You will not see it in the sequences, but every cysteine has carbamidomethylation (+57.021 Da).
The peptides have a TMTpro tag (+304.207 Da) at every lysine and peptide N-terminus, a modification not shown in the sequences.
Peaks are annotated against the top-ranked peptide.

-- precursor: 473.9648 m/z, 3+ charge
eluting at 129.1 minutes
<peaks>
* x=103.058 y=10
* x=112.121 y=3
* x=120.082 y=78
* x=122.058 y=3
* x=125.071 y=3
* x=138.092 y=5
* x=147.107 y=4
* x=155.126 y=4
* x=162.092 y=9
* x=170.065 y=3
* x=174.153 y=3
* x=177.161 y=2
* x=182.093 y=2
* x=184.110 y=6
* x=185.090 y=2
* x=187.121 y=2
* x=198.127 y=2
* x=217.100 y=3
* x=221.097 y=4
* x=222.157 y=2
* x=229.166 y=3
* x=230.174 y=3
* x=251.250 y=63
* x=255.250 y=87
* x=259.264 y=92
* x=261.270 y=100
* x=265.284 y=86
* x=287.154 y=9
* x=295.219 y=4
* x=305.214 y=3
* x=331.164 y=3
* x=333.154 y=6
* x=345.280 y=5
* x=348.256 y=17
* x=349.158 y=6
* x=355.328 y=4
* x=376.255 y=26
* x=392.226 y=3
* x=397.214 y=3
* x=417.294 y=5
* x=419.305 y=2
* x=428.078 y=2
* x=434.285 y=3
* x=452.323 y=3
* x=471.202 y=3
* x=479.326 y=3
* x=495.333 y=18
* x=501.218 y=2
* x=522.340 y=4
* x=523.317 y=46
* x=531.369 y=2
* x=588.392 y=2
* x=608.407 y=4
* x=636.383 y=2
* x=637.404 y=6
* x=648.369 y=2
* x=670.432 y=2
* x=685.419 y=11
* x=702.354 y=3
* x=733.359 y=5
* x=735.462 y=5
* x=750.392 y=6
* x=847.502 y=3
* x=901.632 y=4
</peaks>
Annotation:
685.419	y3
376.255	b1
523.317	b2
735.462	b4
434.285	y1-NH3
348.256	a1
495.333	a2
608.407	a3
120.082	Imm-F
305.214	tag ion
Interpretation: AFIVSFK (confidence 0.70)
Precursor neutral mass: 1418.873 Da

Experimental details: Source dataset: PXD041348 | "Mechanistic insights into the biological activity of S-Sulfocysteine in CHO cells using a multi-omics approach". The sample material stems from Cricetulus griseus. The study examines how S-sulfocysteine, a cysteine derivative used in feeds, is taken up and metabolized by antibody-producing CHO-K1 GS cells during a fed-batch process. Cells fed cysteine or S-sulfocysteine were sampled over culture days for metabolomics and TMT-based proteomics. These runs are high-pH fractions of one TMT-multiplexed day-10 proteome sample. Sample details: run type: fraction series; strain: CHO-K1 GS; material: cells; extract: tryptic peptides, high pH reversed-phase fraction; fraction: fraction 4. The protease here was trypsin. Instrument = timsTOF Pro.